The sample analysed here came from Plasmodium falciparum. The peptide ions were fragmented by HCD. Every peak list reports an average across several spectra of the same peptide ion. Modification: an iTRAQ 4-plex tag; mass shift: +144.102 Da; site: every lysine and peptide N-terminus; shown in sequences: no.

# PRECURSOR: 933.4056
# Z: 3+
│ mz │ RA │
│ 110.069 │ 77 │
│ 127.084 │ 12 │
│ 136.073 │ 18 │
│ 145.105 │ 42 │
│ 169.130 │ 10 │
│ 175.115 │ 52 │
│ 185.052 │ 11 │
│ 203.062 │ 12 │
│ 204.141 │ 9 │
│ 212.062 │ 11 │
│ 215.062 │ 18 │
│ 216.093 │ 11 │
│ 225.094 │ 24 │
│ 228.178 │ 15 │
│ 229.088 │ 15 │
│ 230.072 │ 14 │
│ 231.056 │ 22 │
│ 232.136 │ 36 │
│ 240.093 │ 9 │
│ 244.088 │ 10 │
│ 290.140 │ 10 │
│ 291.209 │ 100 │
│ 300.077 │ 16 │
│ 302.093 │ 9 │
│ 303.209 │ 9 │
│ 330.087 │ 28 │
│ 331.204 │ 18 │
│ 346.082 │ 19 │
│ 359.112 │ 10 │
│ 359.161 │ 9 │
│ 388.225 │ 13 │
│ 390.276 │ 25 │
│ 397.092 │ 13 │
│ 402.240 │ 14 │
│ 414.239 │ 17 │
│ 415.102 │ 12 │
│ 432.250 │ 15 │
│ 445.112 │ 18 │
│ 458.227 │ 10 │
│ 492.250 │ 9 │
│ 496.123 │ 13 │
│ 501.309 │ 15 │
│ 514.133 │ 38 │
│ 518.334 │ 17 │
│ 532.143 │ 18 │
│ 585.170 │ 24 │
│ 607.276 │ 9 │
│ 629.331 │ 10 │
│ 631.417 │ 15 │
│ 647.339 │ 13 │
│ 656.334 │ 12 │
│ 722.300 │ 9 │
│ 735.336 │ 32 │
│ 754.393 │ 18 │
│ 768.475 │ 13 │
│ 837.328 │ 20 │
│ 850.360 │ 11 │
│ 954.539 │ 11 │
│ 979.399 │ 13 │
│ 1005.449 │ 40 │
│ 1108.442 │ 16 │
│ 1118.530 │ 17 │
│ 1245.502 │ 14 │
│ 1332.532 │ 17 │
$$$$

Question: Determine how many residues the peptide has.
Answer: The peptide is 22 residues long.

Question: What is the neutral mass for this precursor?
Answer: 2797.195 Da, i.e. (m/z − 1.00728) × 3.

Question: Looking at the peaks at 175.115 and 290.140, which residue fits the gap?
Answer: The observed gap, 115.025, agrees with the residue mass of aspartate (D), 115.027.

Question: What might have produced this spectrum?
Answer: SVTSQQDDIIHSHEEDNYVS(ph)DR
ID confidence: 99%
Close rivals: nothing close

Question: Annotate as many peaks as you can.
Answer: 110.069 immonium H | 136.073 immonium Y | 145.105 cleaved tag | 175.115 y1 | 204.141 a1 | 232.136 b1 | 290.140 y2 | 303.209 a2 | 331.204 b2 | 359.112 int(QDD) | 359.161 y3-H3PO4 | 414.239 b3-H2O | 432.250 b3 | 458.227 y4-H3PO4 | 629.331 b5-H2O | 647.339 b5 | 735.336 y6-H3PO4 | 850.360 y7-H3PO4 | 979.399 y8-H3PO4 | 1005.449 b8 | 1108.442 y9-H3PO4 | 1118.530 b9 | 1245.502 y10-H3PO4 | 1332.532 y11-H3PO4

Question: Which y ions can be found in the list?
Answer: y1 and y2.